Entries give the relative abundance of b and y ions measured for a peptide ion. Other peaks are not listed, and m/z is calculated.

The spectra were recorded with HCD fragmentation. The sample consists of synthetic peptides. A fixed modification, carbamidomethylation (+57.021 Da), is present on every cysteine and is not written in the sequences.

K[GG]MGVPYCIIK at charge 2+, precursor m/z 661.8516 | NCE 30
147.113 10 y1
260.197 8 y2
373.281 3 y3
374.186 18 b2
431.207 8 b3
475.715 2 b7^2+
530.276 29 b4
533.312 5 y4
627.328 1 b5
696.375 3 y5
790.392 2 b6
793.428 100 y6
892.496 7 y7
949.518 69 y8
1063.506 6 b8
1080.558 19 y9
1176.590 3 b9

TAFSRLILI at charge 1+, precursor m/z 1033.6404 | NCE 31
173.092 13 b2
320.160 28 b3
407.193 13 b4
563.294 100 b5
676.378 32 b6
789.462 54 b7
902.546 84 b8

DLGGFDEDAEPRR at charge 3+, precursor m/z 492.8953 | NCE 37
175.119 39 y1
214.640 31 y3^2+
229.118 23 b2
279.161 2 y4^2+
286.140 4 b3
314.680 70 y5^2+
343.161 2 b4
372.193 16 y6^2+
428.273 34 y3
436.715 52 y7^2+
494.228 21 y8^2+
557.315 2 y4
567.762 11 y9^2+
596.273 17 y10^2+
624.784 100 y11^2+
628.353 10 y5
743.379 4 y6
872.422 2 y7
987.449 2 y8

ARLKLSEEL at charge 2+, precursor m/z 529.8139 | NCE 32
132.102 34 y1
228.146 15 b2
261.145 13 y2
291.708 3 b5^2+
335.224 8 b6^2+
341.230 13 b3
390.187 2 y3
399.745 29 b7^2+
464.267 100 b8^2+
469.325 40 b4
477.219 4 y4
494.295 1 y8^2+
582.409 52 b5
590.303 2 y5
669.441 23 b6
718.398 3 y6
798.483 69 b7
831.482 4 y7
927.526 28 b8

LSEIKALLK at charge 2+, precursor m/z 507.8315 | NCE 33
147.113 42 y1
201.123 100 b2
260.197 15 y2
330.166 15 b3
343.252 7 y6^2+
373.281 4 y3
443.250 4 b4
444.318 15 y4
451.289 56 y8^2+
571.345 2 b5
572.413 24 y5
642.382 20 b6
685.497 27 y6
755.466 24 b7
868.550 4 b8
901.572 42 y8

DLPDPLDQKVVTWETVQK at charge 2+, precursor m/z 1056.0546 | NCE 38
147.113 24 y1
229.118 18 b2
275.171 39 y2
326.171 100 b3
374.240 21 y3
441.198 19 b4
475.287 36 y4
538.251 37 b5
604.330 18 y5
790.409 17 y6
835.959 9 y14^2+
891.457 33 y7
893.473 14 y15^2+
990.525 27 y8
1089.594 21 y9
1121.584 9 b10
1217.689 9 y10
1220.652 6 b11
1345.747 9 y11
1460.774 6 y12

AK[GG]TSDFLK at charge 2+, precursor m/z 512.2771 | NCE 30
147.113 33 y1
260.197 14 y2
314.182 19 b2
407.265 18 y3
415.230 5 b3
439.224 6 b7^2+
476.759 22 y7^2+
522.292 5 y4
609.324 16 y5
617.289 6 b5
710.372 100 y6
764.357 8 b6
877.441 10 b7
952.510 1 y7

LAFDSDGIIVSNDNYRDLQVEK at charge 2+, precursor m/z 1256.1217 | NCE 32
147.113 20 y1
185.128 36 b2
276.155 30 y2
375.224 38 y3
447.224 36 b4
503.282 23 y4
616.366 26 y5
706.304 62 b7
819.388 55 b8
887.495 24 y7
931.984 24 y16^2+
932.472 76 b9
1164.601 74 y9
1279.628 12 y10
1480.703 100 y12
1579.771 56 y13
1692.855 53 y14

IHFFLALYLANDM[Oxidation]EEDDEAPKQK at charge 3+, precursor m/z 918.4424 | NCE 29
147.113 16 y1
251.150 100 b2
275.171 12 y2
398.219 45 b3
500.319 76 y4
503.281 6 b8^2+
545.287 16 b4
571.356 17 y5
658.371 13 b5
668.290 8 y11^2+
700.399 13 y6
729.408 38 b6
782.825 8 y13^2+
783.395 14 b13^2+
815.426 18 y7
818.344 13 y14^2+
842.492 37 b7
912.437 15 b15^2+
930.453 14 y8
1005.556 38 b8
1048.478 18 y18^2+
1059.495 15 y9
1105.020 7 y19^2+
1118.640 12 b9
1178.554 6 y20^2+
1252.089 33 y21^2+
1303.720 6 b11
1564.643 14 y13
1635.680 15 y14
1748.764 8 y15

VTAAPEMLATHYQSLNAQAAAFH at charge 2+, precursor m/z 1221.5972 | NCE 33
156.077 100 y1
201.123 7 b2
272.160 14 b3
303.145 54 y2
343.198 15 b4
374.182 28 y3
440.250 4 b5
445.219 19 y4
516.257 17 y5
569.293 4 b6
644.315 5 y6
700.333 8 b7
715.352 9 y7
829.395 11 y8
899.943 5 b17^2+
942.479 8 y9
1029.511 11 y10
1050.502 24 y19^2+
1086.021 5 y20^2+
1122.561 11 b11
1157.570 6 y11
1285.625 11 b12
1320.633 16 y12
1413.683 9 b13
1457.692 17 y13
1558.740 12 y14
1629.777 10 y15
1742.861 7 y16
1798.879 9 b17

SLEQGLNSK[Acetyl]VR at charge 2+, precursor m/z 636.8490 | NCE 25
175.119 13 y1
201.123 45 b2
274.187 14 y2
330.166 24 b3
408.240 2 y7^2+
444.293 10 y3
458.225 15 b4
472.270 29 y8^2+
515.246 9 b5
531.325 32 y4
536.791 42 y9^2+
593.333 5 y10^2+
628.330 41 b6
645.368 67 y5
742.373 4 b7
758.452 21 y6
815.473 100 y7
829.405 2 b8
943.532 50 y8
1072.575 32 y9
1098.579 3 b10

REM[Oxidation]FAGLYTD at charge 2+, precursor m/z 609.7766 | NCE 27
134.045 6 y1
235.092 100 y2
326.150 1 b5^2+
354.660 4 b6^2+
398.156 15 y3
411.202 10 b7^2+
433.186 3 b3
492.734 6 b8^2+
543.258 29 b9^2+
580.255 3 b4
651.292 10 b5
708.313 24 b6
821.397 90 b7
984.461 70 b8
1085.508 2 b9